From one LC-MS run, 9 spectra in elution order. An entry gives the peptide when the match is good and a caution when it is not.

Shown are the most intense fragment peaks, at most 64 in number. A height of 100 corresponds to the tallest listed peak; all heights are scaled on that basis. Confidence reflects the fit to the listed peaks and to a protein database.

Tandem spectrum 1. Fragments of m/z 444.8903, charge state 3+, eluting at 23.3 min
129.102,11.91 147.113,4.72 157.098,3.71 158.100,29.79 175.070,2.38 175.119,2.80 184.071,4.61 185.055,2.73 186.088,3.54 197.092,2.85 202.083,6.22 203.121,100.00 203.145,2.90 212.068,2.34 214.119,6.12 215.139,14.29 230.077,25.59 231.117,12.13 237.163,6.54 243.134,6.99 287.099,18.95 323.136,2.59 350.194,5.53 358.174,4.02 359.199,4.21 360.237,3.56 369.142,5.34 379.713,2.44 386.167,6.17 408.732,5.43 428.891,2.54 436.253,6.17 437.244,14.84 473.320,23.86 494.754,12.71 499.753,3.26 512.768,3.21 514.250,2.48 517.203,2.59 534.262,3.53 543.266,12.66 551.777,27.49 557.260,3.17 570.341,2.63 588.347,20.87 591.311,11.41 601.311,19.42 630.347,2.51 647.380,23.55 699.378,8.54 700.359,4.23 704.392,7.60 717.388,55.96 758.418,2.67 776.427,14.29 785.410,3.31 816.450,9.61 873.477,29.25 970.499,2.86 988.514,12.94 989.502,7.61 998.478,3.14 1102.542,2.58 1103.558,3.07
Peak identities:
147.113: y1 +K
360.237: y3 +RG
473.320: y4 +L
237.163: y4^2
588.347: y5 +D
717.388: y6 +E
359.199: y6^2
816.450: y7 +V
408.732: y7^2
873.477: y8 +G
437.244: y8^2
988.514: y9 +D
494.754: y9^2
1102.542: y10 +N
551.777: y10^2
601.311: y11^2 +V
231.117: b2 +MV
517.203: b5 +NDG
129.102: y1-18
570.341: y5-18
699.378: y6-18
700.359: y6-17
350.194: y6-18^2
970.499: y9-18
543.266: y10-17^2
203.121: a2
157.098: int GV
202.083: int ND-28
214.119: int VN
230.077: int ND
287.099: int NDG
386.167: int VNDG
Interpretation: MVNDGVEDLRGK 0.99
Backbone bonds with an ion: 10 of 11
Measured neutral mass: 1331.649 Da

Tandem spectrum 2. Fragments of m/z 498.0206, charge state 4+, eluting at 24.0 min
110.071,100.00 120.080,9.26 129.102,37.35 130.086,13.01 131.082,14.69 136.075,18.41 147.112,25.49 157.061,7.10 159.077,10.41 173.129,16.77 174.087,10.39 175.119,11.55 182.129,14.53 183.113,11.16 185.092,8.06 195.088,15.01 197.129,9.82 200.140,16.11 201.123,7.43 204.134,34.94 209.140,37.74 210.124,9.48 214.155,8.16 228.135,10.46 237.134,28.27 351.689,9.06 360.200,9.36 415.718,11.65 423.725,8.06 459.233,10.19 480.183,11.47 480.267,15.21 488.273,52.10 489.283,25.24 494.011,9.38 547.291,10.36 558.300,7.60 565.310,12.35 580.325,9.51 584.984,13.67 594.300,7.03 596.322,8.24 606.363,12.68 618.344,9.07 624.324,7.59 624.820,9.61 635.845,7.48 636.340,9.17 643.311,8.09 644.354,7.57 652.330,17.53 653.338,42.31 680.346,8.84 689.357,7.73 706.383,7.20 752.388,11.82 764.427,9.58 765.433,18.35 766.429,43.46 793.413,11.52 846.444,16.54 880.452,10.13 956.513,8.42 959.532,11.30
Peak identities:
147.112: y1 +K
204.134: y2 +G
846.444: y8
423.725: y8^2
959.532: y9 +L
480.267: y9^2
580.325: y11^2 +SL
644.354: y12^2 +Q
547.291: y15^3 +SQH
584.984: y16^3 +I
237.134: b2 +HV
565.310: b5 +ISQ
351.689: b6^2 +H
415.718: b7^2 +Q
459.233: b8^2 +S
129.102: y1-18
130.086: y1-17
195.088: y4-17^2
635.845: y12-17^2
210.124: b4-18^2
209.140: a2
173.129: int IS-28
183.113: int IS-18
200.140: int NI-28
201.123: int IS
228.135: int NI
110.071: Imm-H
636.340: y12-17^2+i
Interpretation: HVISQHQSLLGNIRSDGK 0.99
Backbone bonds with an ion: 10 of 17
Source protein: ATP synthase F(1) complex subunit alpha, mitochondrial (Atp5f1a, Q03265)
Measured neutral mass: 1988.053 Da

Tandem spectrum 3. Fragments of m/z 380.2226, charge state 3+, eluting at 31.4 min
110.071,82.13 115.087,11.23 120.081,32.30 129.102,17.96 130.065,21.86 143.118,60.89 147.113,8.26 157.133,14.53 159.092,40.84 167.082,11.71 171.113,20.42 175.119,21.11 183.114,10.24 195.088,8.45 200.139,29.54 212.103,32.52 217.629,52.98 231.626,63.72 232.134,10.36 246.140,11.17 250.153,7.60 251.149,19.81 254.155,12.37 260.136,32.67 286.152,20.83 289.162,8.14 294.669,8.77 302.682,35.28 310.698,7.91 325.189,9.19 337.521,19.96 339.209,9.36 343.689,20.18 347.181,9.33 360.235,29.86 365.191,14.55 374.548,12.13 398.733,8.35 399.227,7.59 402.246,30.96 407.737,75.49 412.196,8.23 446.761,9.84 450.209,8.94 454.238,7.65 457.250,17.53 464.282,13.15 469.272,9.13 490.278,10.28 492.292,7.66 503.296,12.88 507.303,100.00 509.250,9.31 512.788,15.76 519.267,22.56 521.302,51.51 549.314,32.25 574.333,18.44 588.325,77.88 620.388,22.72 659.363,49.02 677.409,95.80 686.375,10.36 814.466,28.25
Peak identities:
147.113: y1 +K
360.235: y3 +GR
507.303: y4 +F
254.155: y4^2
620.388: y5 +L
310.698: y5^2
677.409: y6 +G
339.209: y6^2
814.466: y7 +H
407.737: y7^2
464.282: y8^2 +L
521.302: y9^2 +N
212.103: b2 +PN
325.189: b3 +L
231.626: b4^2 +H
519.267: b5 +G
260.136: b5^2
129.102: y1-18
490.278: y4-17
399.227: y7-17^2
512.788: y9-17^2
374.548: p-17^3
143.118: int GL-28
171.113: int GL
195.088: int HG
251.149: int LH
365.191: int NLH
110.071: Imm-H
120.081: Imm-F
Interpretation: PNLHGLFGRK 0.90
Backbone bonds with an ion: 8 of 9
Measured neutral mass: 1137.646 Da

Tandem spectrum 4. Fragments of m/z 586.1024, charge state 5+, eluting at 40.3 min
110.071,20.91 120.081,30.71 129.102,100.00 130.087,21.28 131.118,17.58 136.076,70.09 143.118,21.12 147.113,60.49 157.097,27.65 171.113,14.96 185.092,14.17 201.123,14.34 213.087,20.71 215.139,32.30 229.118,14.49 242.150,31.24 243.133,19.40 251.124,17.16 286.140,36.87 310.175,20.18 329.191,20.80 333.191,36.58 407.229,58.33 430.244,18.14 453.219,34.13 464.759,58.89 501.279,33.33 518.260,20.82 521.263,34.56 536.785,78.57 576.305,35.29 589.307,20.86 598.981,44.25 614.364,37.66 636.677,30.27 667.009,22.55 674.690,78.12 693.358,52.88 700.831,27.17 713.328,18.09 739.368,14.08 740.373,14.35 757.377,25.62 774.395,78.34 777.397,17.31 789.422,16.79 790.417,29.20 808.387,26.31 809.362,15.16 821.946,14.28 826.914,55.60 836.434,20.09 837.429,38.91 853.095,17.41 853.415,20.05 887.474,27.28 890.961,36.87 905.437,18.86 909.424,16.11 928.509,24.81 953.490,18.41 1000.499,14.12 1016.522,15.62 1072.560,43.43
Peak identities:
147.113: y1 +K
310.175: y2 +Y
407.229: y3 +P
693.358: y6 +SAQ
808.387: y7 +D
905.437: y8 +P
453.219: y8^2
853.095: y23^3
242.150: b2 +LQ
598.981: b16^3
636.677: b17^3 +I
674.690: b18^3 +N
774.395: b21^3 +PDS
129.102: y1-18
130.087: y1-17
518.260: y4-17
136.076: Imm-Y
Interpretation: LQKPNAAIRDCDRAIEINPDSAQPYK 0.90
Backbone bonds with an ion: 11 of 25
Measured neutral mass: 2925.476 Da

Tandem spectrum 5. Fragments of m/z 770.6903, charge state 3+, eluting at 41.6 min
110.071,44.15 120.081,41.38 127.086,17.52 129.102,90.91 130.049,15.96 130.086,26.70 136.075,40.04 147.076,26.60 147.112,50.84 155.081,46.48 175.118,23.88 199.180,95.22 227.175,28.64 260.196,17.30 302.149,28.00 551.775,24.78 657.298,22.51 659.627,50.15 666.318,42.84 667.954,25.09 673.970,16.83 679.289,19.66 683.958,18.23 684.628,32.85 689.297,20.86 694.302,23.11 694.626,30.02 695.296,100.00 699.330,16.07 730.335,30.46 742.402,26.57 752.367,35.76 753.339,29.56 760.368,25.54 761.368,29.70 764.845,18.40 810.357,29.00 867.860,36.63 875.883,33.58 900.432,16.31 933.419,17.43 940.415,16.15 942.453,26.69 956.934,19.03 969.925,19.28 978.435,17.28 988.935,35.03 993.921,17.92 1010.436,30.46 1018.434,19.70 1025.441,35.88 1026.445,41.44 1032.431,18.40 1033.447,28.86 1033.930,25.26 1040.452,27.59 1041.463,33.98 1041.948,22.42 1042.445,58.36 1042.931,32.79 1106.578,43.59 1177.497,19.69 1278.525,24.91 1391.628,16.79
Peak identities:
175.118: y1 +R
551.775: y10^2
666.318: y13^2 +GGD
730.335: y14^2 +Q
810.357: y15^2 +C[+57.0215]
993.921: y18^2 +GFM[+31.9898]
1042.445: y19^2 +P
695.296: y19^3
227.175: b2 +II
657.298: y13-18^2
1033.447: y19-18^2
1033.930: y19-17^2
1018.434: b9-18
199.180: a2
302.149: int PGF
110.071: Imm-H
120.081: Imm-F
Interpretation: IIPGFM[+31.9898]C[+57.0215]QGGDFTRHNGTGGR 0.30; else something else 0.70
Measured neutral mass: 2309.049 Da

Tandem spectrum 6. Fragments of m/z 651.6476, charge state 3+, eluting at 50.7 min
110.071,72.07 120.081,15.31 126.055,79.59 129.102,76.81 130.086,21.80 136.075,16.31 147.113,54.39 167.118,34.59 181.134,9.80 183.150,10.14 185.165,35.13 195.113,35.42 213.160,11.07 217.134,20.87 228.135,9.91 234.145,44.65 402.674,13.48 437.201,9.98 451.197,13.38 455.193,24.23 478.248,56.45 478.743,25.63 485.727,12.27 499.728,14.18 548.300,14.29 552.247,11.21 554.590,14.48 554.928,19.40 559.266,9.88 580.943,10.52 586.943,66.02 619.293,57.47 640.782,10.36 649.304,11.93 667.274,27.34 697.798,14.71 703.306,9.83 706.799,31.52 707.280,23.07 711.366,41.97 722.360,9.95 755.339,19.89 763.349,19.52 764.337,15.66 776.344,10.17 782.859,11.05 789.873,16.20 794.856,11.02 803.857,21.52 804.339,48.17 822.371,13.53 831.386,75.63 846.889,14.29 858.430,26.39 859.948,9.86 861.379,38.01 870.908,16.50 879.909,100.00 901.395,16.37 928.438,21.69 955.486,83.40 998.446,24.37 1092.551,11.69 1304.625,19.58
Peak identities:
147.113: y1 +K
234.145: y2 +S
548.300: y5 +SNI
711.366: y6 +Y
858.430: y7 +F
955.486: y8 +P
478.248: y8^2
1092.551: y9 +H
1304.625: y11 +PD
782.859: y13^2 +ME
831.386: y14^2 +P
554.590: y14^3
879.909: y15^2 +P
586.943: y15^3
928.438: y16^2 +P
619.293: y16^3
195.113: b2 +PP
649.304: b6
861.379: b8 +PD
998.446: b9 +H
499.728: b9^2
803.857: b14^2
129.102: y1-18
130.086: y1-17
822.371: y14-18^2
870.908: y15-18^2
794.856: b14-18^2
167.118: a2
228.135: int NI
455.193: int PPME
552.247: int PPPME
667.274: int PPMEPD
707.280: int PMEPDH
110.071: Imm-H
120.081: Imm-F
136.075: Imm-Y
554.928: y14^3+i
Interpretation: PPPPMEPDHPFYSNISK 0.99
Backbone bonds with an ion: 13 of 16
Measured neutral mass: 1951.921 Da

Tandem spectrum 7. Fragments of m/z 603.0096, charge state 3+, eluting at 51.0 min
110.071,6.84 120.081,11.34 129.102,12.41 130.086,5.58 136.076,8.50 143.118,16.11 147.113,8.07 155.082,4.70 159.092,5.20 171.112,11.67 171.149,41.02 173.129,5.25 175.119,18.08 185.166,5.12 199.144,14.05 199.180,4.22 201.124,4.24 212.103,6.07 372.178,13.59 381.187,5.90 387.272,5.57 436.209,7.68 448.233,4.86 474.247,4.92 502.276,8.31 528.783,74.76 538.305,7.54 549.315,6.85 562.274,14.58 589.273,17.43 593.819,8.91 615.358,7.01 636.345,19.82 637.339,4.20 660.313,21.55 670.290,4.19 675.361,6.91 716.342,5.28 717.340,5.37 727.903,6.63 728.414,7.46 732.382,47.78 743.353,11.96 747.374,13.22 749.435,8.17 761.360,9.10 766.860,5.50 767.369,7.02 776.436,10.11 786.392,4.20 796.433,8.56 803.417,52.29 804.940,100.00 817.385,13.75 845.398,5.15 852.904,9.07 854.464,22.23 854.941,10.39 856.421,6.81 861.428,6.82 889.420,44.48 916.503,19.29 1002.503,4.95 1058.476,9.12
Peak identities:
175.119: y1 +R
502.276: y4 +NNV
615.358: y5 +L
727.903: y13^2
776.436: y14^2 +P
804.940: y15^2 +G
854.464: y16^2 +V
199.144: b2 +VV
796.433: y15-17^2
171.149: a2
212.103: int GPG
Interpretation: VVGPGLGRDDLLLNNVR 0.85; else something else 0.15
Backbone bonds with an ion: 7 of 16
Source protein: ATP-dependent (S)-NAD(P)H-hydrate dehydratase (Naxd, Q9CZ42)
Measured neutral mass: 1806.007 Da

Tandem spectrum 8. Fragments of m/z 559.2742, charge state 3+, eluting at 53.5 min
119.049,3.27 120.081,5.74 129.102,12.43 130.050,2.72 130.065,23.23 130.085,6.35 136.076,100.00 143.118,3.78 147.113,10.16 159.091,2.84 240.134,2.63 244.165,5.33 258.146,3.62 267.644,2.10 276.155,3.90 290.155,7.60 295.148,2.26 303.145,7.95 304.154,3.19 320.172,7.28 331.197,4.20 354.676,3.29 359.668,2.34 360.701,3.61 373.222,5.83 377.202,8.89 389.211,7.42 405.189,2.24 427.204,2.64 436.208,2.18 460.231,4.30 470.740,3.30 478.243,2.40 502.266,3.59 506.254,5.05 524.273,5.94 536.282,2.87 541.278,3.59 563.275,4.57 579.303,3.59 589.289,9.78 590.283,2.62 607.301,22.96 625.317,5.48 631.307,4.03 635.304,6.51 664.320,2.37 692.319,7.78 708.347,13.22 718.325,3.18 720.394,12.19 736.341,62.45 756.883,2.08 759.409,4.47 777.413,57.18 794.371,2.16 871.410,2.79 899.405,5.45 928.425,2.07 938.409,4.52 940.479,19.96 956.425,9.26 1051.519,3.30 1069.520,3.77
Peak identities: none
Interpretation: no reliable match
Measured neutral mass: 1674.801 Da

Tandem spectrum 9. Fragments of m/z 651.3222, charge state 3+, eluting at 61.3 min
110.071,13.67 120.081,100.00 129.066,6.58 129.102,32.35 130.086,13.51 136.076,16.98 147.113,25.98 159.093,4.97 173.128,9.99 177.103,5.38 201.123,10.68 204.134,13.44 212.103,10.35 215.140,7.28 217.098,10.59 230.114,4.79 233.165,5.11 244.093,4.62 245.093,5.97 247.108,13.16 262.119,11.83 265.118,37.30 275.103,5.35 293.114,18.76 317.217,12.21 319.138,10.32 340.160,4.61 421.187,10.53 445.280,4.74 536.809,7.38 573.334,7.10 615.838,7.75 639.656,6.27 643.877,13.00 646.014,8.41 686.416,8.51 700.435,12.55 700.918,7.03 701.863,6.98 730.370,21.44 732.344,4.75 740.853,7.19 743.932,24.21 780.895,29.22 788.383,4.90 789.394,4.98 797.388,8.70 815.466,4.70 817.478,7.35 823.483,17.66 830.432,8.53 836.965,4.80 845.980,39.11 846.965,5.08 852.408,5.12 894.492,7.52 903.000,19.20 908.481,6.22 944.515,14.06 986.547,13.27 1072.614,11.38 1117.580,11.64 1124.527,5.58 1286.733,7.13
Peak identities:
147.113: y1 +K
204.134: y2 +G
317.217: y3 +L
445.280: y4 +Q
573.334: y5 +Q
686.416: y6 +I
823.483: y7 +H
986.547: y8 +Y
1117.580: y9 +M
615.838: y10^2 +L
701.863: y12^2 +GD
730.370: y13^2 +G
780.895: y14^2 +T
830.432: y15^2 +V
293.114: b2 +EY
129.102: y1-18
130.086: y1-17
275.103: b2-18
265.118: a2
110.071: Imm-H
136.076: Imm-Y
Interpretation: EYVTGGDLMYHIQQLGK 0.99
Backbone bonds with an ion: 14 of 16
Measured neutral mass: 1950.945 Da

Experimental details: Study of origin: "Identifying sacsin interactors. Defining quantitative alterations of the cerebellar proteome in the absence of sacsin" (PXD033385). The study covers Homo sapiens and Mus musculus. Experimental condition: strain: C57BL/6; material: cerebellum; genotype: Sacs knockout; extract: whole tissue lysate (8 M urea); method: Orbitrap Exploris 480. Peptides were produced with trypsin as the protease. Fragmentation by HCD.